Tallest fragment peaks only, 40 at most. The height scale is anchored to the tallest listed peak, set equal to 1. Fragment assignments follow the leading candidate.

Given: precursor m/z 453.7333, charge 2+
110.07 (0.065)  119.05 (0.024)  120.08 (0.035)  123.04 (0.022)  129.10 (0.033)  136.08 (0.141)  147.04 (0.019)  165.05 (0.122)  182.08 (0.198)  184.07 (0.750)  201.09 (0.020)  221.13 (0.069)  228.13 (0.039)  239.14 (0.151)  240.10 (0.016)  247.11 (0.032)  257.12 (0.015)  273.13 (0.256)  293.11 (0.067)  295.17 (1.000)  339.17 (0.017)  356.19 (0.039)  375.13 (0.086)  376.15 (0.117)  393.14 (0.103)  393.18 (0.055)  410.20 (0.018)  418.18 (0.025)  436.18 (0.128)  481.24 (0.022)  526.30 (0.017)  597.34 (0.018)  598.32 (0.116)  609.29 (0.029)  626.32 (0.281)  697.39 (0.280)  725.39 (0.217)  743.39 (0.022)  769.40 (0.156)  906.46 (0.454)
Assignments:
182.08 → y1+ +Y
769.40 → y7+
626.32 → b6+
725.39 → b7+ +V
481.24 → b4-NH3+
609.29 → b6-NH3+
598.32 → a6+
697.39 → a7+
906.46 → precursor+
228.13 → int(GAV)
110.07 → imm. H
120.08 → imm. F
136.08 → imm. Y
Peptide call: HGRFGAVY
Confidence: strong, 90%
PTMs: none; Chemical formula: C42H59N13O10; Theoretical neutral mass: 905.4508 Da; Precursor error: +1.4 ppm; Share of listed intensity explained: 39%; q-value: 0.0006; Protein: Caspase-10 (CASP10, Q92851); Protein positions: 358-365; Neutral mass: 905.452 Da; Order not fixed by the main ion series: G2-A6

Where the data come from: Sampled organism(s): Homo sapiens. Sample conditions: material: primary tumor tissue (colon); clinical group: colorectal adenocarcinoma; extract: HLA class I peptides (W6/32 immunoprecipitation). The peptides were not produced by a protease digestion step. Instrument = Orbitrap Ascend.